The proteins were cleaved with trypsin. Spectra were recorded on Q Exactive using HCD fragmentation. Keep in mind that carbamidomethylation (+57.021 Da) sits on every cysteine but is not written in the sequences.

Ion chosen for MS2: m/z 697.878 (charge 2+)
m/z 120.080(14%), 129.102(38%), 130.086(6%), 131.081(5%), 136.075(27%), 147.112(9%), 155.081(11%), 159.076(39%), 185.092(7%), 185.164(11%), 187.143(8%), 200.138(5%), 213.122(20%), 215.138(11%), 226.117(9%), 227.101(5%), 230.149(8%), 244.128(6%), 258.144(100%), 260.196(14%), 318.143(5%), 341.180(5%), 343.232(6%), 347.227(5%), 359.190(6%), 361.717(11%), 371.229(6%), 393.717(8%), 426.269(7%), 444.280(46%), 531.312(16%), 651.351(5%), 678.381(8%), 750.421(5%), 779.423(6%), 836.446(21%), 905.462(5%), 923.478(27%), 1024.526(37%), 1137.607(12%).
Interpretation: TGVITSGTFSPSLK
Chance of being right: 0.99
Modified residues: none
Chemical formula: C62H103N15O21
Monoisotopic mass: 1393.7453 Da
Share of listed intensity explained: 78%
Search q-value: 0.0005
Observed mass: 1393.741 Da
Ion assignments:
m/z 120.080(14%) [imm F], 129.102(38%) [y1-H2O], 130.086(6%) [y1-NH3], 131.081(5%) [a2], 136.075(27%) [unknown], 147.112(9%) [y1], 155.081(11%) [unknown], 159.076(39%) [b2], 185.092(7%) [int(SP)], 185.164(11%) [unknown], 187.143(8%) [int(IT-CO)], 200.138(5%) [unknown], 213.122(20%) [unknown], 215.138(11%) [int(IT)], 226.117(9%) [unknown], 227.101(5%) [unknown], 230.149(8%) [a3], 244.128(6%) [unknown], 258.144(100%) [b3], 260.196(14%) [y2], 318.143(5%) [unknown], 341.180(5%) [unknown], 343.232(6%) [a4], 347.227(5%) [y3], 359.190(6%) [int(ITSG)], 361.717(11%) [unknown], 371.229(6%) [b4], 393.717(8%) [unknown], 426.269(7%) [y4-H2O], 444.280(46%) [y4], 531.312(16%) [y5], 651.351(5%) [unknown], 678.381(8%) [y6], 750.421(5%) [unknown], 779.423(6%) [y7], 836.446(21%) [y8], 905.462(5%) [y9-H2O], 923.478(27%) [y9], 1024.526(37%) [y10], 1137.607(12%) [y11].